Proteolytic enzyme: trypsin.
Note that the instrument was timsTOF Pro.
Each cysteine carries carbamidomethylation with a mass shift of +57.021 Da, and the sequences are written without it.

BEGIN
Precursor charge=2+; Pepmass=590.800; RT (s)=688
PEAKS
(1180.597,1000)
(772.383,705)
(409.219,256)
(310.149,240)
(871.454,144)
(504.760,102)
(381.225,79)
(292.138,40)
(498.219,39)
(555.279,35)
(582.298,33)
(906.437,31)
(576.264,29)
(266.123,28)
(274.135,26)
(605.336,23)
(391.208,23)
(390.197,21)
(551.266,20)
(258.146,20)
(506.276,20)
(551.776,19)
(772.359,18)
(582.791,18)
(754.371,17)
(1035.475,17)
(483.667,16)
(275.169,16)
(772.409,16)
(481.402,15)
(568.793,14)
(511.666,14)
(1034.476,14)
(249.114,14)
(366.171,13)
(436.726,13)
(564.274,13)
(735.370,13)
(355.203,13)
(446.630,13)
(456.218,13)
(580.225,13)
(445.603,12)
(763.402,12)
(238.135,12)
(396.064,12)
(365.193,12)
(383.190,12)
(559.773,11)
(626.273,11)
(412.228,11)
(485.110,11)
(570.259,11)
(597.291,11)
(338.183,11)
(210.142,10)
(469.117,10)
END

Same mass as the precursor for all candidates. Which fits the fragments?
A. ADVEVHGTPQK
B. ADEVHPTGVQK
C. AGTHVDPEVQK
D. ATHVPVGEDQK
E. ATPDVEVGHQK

D = ATHVPVGEDQK. The b and y ions that match come to 4 for A, 4 for B, 4 for C, 13 for D and 6 for E.

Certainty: very high, 99%
Fragment assignments:
- y2 +QK, 275.169
- y3 +D, 390.197
- y5 +GE, 576.264
- y7 +PV, 772.383
- y8 +V, 871.454
- y9^2+ +H, 504.760
- y10^2+ +T, 555.279
- b3 +ATH, 310.149
- b4 +V, 409.219
- b5 +P, 506.276
- b6 +V, 605.336
- b9 +GED, 906.437
- b10 +Q, 1034.476
- y2-17, 258.146
- y7-18, 754.371
- b3-18, 292.138
- b4-18, 391.208
- a4, 381.225
- p-17^2+, 582.298
- p, 1180.597
- THV internal, 338.183
- PVGE internal, 383.190
- PVGED internal, 498.219
- b10 isotope, 1035.475